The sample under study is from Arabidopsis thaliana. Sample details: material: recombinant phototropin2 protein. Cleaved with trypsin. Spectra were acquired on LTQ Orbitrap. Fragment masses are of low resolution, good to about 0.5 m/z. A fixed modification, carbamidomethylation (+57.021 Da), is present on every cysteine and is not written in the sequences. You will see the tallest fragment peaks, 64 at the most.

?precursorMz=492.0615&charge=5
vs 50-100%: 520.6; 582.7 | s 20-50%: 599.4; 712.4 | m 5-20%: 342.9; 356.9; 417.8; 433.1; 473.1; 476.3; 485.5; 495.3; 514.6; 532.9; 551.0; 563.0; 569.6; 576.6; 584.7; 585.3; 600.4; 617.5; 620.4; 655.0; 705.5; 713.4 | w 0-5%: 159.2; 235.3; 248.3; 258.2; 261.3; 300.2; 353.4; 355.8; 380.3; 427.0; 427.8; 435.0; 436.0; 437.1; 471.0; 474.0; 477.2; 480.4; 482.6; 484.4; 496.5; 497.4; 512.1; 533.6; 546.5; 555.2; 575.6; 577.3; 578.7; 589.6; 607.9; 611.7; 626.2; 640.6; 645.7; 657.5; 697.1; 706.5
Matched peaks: 261.3 -> y2 +NK, 495.3 -> y4 +PH, 705.5 -> y6 +PL, 473.1 -> y12+++, 582.7 -> y15+++ +WAA, 258.2 -> b2 +TR, 599.4 -> b5 +PED, 712.4 -> b6 +L, 356.9 -> b6++, 485.5 -> b8++ +WA, 584.7 -> b15+++, 520.6 -> y14+++ or b9++, 159.2 -> immonium W, 600.4 -> b5 isotope, 706.5 -> y6 isotope, 713.4 -> b6 isotope
Proposed peptides: {"TRPEDLWAAHSKPVYPLPHNK": "99%"}
Mods: none
Monoisotopic mass: 2455.2761 Da
Error: -2.0 ppm
Cleavages seen: 8 of 20
Specificity: one end was not made by the enzyme
Residues whose order the peaks leave open: T1-R2, P3-D5, W7-A8, H10-Y15, P16-L17, P18-H19, N20-K21